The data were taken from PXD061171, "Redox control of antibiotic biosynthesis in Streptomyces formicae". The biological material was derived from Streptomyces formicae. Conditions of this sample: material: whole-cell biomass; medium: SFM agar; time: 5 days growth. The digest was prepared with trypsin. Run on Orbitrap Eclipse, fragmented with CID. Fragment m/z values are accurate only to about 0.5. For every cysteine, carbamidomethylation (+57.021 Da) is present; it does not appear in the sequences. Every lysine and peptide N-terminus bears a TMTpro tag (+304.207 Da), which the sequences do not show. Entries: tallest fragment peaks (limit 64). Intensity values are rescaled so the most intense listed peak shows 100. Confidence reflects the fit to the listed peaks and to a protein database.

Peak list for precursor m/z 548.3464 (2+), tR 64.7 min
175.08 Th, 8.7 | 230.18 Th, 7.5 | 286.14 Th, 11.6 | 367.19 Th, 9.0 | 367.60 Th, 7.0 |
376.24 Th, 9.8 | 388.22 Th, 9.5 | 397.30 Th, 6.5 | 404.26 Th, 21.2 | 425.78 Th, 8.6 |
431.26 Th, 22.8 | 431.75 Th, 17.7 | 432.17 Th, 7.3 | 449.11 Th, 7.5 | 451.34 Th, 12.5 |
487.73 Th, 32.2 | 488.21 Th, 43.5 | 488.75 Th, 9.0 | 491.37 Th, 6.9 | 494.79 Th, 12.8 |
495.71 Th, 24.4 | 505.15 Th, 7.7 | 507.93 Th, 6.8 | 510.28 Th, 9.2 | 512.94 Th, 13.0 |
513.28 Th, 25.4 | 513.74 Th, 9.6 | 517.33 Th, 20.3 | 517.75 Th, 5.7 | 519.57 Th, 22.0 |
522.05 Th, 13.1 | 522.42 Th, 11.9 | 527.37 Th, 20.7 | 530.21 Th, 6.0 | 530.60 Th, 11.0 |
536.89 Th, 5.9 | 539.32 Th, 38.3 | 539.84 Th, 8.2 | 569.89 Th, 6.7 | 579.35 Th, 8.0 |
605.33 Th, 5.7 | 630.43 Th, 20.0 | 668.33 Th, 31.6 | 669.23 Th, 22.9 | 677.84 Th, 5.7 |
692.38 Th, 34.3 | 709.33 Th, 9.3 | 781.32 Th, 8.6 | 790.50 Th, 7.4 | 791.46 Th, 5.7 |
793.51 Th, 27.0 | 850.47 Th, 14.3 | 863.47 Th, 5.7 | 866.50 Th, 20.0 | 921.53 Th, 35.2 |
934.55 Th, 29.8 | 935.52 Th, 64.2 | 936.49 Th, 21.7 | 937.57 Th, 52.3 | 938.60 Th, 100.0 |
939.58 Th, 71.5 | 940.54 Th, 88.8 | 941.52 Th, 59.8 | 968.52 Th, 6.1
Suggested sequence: VILYGAR (99%)
Modifications: only the fixed ones | Elemental formula: C45[13C]7H87N11[15N]2O12 | Calculated monoisotopic mass: 1094.6773 Da | Precursor mass error: +0.9 ppm | Intensity explained: 20% | Cleavages seen: 6 of 6 | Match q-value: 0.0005 | Organism: Streptomyces formicae | Order taken from the database: none
Annotated peaks:
175.08 Th, 8.7 [y1] | 230.18 Th, 7.5 [?] | 286.14 Th, 11.6 [y3-NH3] | 367.19 Th, 9.0 [?] | 367.60 Th, 7.0 [?] |
376.24 Th, 9.8 [a1] | 388.22 Th, 9.5 [?] | 397.30 Th, 6.5 [?] | 404.26 Th, 21.2 [b1] | 425.78 Th, 8.6 [?] |
431.26 Th, 22.8 [?] | 431.75 Th, 17.7 [?] | 432.17 Th, 7.3 [?] | 449.11 Th, 7.5 [y4-NH3] | 451.34 Th, 12.5 [?] |
487.73 Th, 32.2 [?] | 488.21 Th, 43.5 [?] | 488.75 Th, 9.0 [?] | 491.37 Th, 6.9 [?] | 494.79 Th, 12.8 [?] |
495.71 Th, 24.4 [?] | 505.15 Th, 7.7 [?] | 507.93 Th, 6.8 [?] | 510.28 Th, 9.2 [?] | 512.94 Th, 13.0 [?] |
513.28 Th, 25.4 [?] | 513.74 Th, 9.6 [?] | 517.33 Th, 20.3 [b2] | 517.75 Th, 5.7 [?] | 519.57 Th, 22.0 [?] |
522.05 Th, 13.1 [?] | 522.42 Th, 11.9 [?] | 527.37 Th, 20.7 [?] | 530.21 Th, 6.0 [?] | 530.60 Th, 11.0 [?] |
536.89 Th, 5.9 [?] | 539.32 Th, 38.3 [prec-H2O++] | 539.84 Th, 8.2 [?] | 569.89 Th, 6.7 [?] | 579.35 Th, 8.0 [y5] |
605.33 Th, 5.7 [?] | 630.43 Th, 20.0 [b3] | 668.33 Th, 31.6 [?] | 669.23 Th, 22.9 [?] | 677.84 Th, 5.7 [?] |
692.38 Th, 34.3 [y6] | 709.33 Th, 9.3 [?] | 781.32 Th, 8.6 [?] | 790.50 Th, 7.4 [?] | 791.46 Th, 5.7 [?] |
793.51 Th, 27.0 [b4] | 850.47 Th, 14.3 [b5] | 863.47 Th, 5.7 [?] | 866.50 Th, 20.0 [?] | 921.53 Th, 35.2 [b6] |
934.55 Th, 29.8 [?] | 935.52 Th, 64.2 [?] | 936.49 Th, 21.7 [?] | 937.57 Th, 52.3 [?] | 938.60 Th, 100.0 [?] |
939.58 Th, 71.5 [?] | 940.54 Th, 88.8 [?] | 941.52 Th, 59.8 [?] | 968.52 Th, 6.1 [?]